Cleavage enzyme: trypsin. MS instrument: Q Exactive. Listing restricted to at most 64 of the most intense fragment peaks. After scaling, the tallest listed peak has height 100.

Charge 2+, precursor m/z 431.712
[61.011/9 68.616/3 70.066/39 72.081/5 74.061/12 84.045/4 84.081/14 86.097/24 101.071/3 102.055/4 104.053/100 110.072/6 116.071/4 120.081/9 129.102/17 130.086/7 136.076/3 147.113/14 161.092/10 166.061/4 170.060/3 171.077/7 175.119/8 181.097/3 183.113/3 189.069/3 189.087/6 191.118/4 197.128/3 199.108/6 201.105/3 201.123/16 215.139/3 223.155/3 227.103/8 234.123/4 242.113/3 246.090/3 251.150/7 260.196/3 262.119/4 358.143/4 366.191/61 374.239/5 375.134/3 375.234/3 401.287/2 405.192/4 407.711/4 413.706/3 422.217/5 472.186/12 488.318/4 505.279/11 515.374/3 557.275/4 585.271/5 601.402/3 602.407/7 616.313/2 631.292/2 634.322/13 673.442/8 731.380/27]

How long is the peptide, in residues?
The peptide has 7 residues.

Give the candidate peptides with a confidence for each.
{"MPEMNIK": "99%"}

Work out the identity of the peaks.
147.113 -> y1 +K; 260.196 -> y2 +I; 374.239 -> y3 +N; 505.279 -> y4 +M; 634.322 -> y5 +E; 731.380 -> y6 +P; 366.191 -> y6^2; 358.143 -> b3 +MPE; 129.102 -> y1-H2O; 130.086 -> y1-NH3; 616.313 -> y5-H2O; 201.105 -> a2; 199.108 -> int PE-CO; 227.103 -> int PE; 246.090 -> int MN; 375.134 -> int EMN; 472.186 -> int PEMN; 585.271 -> int PEMNI; 70.066 -> immonium P; 84.045 -> immonium E-H2O; 84.081 -> immonium K-NH3; 86.097 -> immonium L/I; 102.055 -> immonium E; 104.053 -> immonium M